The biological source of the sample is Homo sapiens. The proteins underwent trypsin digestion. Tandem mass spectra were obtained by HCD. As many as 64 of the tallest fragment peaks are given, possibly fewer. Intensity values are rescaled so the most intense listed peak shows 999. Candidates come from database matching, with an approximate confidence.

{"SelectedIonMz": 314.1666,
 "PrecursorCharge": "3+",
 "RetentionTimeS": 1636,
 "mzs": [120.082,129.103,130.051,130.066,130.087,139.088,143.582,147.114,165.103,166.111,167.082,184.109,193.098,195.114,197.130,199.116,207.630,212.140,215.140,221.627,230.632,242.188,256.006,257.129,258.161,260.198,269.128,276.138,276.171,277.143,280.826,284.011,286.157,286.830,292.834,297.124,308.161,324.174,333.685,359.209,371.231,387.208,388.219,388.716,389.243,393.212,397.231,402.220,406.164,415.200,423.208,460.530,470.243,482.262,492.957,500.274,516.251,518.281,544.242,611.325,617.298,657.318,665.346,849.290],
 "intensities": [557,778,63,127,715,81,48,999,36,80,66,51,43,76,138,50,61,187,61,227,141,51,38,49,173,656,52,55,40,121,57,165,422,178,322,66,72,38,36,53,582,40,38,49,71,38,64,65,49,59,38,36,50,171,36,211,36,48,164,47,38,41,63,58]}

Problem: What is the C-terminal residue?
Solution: K (lysine).

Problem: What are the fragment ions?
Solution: 147.114 (y1 +K); 260.198 (y2 +L); 389.243 (y3 +E); 518.281 (y4 +E); 665.346 (y5 +F); 397.231 (y6^2 +K); 276.138 (b2 +M(ox)K); 423.208 (b3 +F); 129.103 (y1-H2O); 130.087 (y1-NH3); 242.188 (y2-H2O); 371.231 (y3-H2O); 500.274 (y4-H2O); 324.174 (y5-H2O^2); 388.219 (y6-H2O^2); 388.716 (y6-NH3^2); 212.140 (b2-CH4SO); 359.209 (b3-CH4SO); 617.298 (b5-CH4SO); 292.834 (precursor-CH4SO^3); 308.161 (precursor-H2O^3); 276.171 (internal KF); 406.164 (internal FEE); 120.082 (imm. F)

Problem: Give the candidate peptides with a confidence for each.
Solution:
- M(ox)KFEELK	confident, 99%

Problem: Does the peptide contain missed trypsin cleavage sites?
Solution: Missed cleavages: 1; C-terminal to K2.

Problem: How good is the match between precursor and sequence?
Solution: Using the theoretical m/z of 314.1651, one obtains an error of +4.7 ppm.

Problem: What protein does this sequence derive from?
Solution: Ubiquitin domain-containing protein 2 (UBTD2, Q8WUN7), residues 205 to 211.

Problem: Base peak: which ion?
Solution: What appears at m/z 147.114 is y1, namely the last residue (K), charge 1+.